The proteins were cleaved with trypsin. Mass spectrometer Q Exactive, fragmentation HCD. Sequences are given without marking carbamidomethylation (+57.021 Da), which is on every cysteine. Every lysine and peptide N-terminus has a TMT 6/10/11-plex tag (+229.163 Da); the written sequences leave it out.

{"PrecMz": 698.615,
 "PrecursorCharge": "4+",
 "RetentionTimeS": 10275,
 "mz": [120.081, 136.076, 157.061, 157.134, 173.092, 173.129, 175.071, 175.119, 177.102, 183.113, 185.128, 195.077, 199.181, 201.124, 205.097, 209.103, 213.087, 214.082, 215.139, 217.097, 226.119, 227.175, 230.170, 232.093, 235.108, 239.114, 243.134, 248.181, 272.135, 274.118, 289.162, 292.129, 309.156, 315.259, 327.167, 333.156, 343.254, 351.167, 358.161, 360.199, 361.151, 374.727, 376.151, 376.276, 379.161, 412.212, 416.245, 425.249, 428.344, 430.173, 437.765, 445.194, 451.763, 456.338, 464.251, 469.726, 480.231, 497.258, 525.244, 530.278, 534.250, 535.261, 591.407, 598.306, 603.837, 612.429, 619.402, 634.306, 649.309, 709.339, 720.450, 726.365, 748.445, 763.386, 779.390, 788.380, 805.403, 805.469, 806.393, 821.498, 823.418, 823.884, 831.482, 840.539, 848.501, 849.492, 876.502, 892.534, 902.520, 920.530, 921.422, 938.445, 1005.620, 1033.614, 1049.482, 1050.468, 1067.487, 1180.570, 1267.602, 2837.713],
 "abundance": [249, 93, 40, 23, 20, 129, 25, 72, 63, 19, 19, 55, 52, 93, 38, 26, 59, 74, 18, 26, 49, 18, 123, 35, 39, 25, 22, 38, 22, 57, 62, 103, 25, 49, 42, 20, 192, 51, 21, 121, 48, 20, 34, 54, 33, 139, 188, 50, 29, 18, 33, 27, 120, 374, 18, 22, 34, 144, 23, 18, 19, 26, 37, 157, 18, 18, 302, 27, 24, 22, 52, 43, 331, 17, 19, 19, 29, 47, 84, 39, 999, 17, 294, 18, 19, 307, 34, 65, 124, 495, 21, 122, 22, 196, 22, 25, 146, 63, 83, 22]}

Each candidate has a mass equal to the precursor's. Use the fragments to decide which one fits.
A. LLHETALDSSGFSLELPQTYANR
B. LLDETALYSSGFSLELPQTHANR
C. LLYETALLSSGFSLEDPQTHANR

Answer C: LLYETALLSSGFSLEDPQTHANR. Matched b and y fragment ions: 6 for A, 11 for B and 22 for C.

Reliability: near certain, 99%
Peak assignments: 175.12 is y1 | 289.16 is y2 | 360.20 is y3 | 497.26 is y4 | 598.31 is y5 | 726.37 is y6 | 823.42 is y7 | 412.21 is y7^2 | 938.45 is y8 | 469.73 is y8^2 | 1067.49 is y9 | 534.25 is y9^2 | 1180.57 is y10 | 1267.60 is y11 | 634.31 is y11^2 | 343.25 is b1 | 456.34 is b2 | 619.40 is b3 | 748.45 is b4 | 849.49 is b5 | 920.53 is b6 | 1033.61 is b7 | 272.14 is y2-17 | 480.23 is y4-17 | 709.34 is y6-17 | 805.40 is y7-18 | 806.39 is y7-17 | 921.42 is y8-17 | 1049.48 is y9-18 | 1050.47 is y9-17 | 525.24 is y9-18^2 | 831.48 is b5-18 | 902.52 is b6-18 | 315.26 is a1 | 428.34 is a2 | 591.41 is a3 | 720.45 is a4 | 821.50 is a5 | 892.53 is a6 | 1005.62 is a7 | 157.06 is int. SS-18 | 157.13 is int. AL-28 | 173.09 is int. TA | 173.13 is int. LS-28 | 175.07 is int. SS | 177.10 is int. GF-28 | 183.11 is int. LS-18 | 185.13 is int. AL | 199.18 is int. LL-28 | 201.12 is int. LS | 205.10 is int. GF | 209.10 is int. HA | 213.09 is int. DP | 214.08 is int. SSG-18 | 215.14 is int. LE-28 | 217.10 is int. FS-18 | 226.12 is int. PQ | 227.18 is int. LL | 232.09 is int. SSG | 235.11 is int. FS | 239.11 is int. TH | 243.13 is int. LE | 274.12 is int. SGF-18 | 292.13 is int. SGF | 309.16 is int. PQT-18 | 327.17 is int. PQT | 358.16 is int. LED | 379.16 is int. SSGF | 445.19 is int. SLED | 535.26 is int. PQTHA | 649.31 is int. PQTHAN | 120.08 is Imm-F | 136.08 is Imm-Y | 230.17 is intact tag